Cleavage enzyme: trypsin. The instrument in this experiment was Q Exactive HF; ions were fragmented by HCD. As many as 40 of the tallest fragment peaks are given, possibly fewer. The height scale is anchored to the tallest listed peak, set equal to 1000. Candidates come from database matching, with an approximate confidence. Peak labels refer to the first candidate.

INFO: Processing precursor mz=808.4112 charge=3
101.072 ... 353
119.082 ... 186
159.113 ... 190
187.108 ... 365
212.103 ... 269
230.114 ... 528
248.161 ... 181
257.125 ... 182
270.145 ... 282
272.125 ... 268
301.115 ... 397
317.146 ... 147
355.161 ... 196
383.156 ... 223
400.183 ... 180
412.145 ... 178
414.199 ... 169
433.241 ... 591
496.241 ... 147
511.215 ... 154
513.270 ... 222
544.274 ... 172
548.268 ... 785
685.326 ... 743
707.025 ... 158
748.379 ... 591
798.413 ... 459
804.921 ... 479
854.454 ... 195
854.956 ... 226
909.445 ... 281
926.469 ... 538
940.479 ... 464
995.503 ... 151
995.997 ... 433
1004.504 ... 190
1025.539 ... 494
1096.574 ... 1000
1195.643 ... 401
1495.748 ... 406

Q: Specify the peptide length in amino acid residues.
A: Its length is 23 residues.

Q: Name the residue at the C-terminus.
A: K (lysine).

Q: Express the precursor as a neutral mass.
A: Multiplying (m/z − 1.00728) by 3 gives a neutral mass of 2422.212 Da.

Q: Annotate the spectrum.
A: 248.161 [y2], 433.241 [y4], 548.268 [y5], 685.326 [y6], 798.413 [y7], 926.469 [y8], 1025.539 [y9], 513.270 [y9(2+)], 1096.574 [y10], 1195.643 [y11], 1495.748 [y14], 748.379 [y14(2+)], 804.921 [y15(2+)], 854.454 [y16(2+)], 940.479 [y18(2+)], 1004.504 [y19(2+)], 187.108 [b2], 544.274 [b5], 995.997 [b19(2+)], 909.445 [y8-NH3], 995.503 [y19-H2O(2+)], 270.145 [b3-H2O], 159.113 [a2], 212.103 [internal TQ-H2O], 230.114 [internal TQ], 257.125 [internal QQ], 272.125 [internal GDV], 301.115 [internal QGD], 317.146 [internal STQ], 400.183 [internal QGDV], 414.199 [internal LGNE], 101.072 [Imm-Q], 854.956 [y16(2+) 13C]

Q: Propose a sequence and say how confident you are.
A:
1. VSTQQGDVLGNEVAVQLHN[Deamidated]GQTK: near certain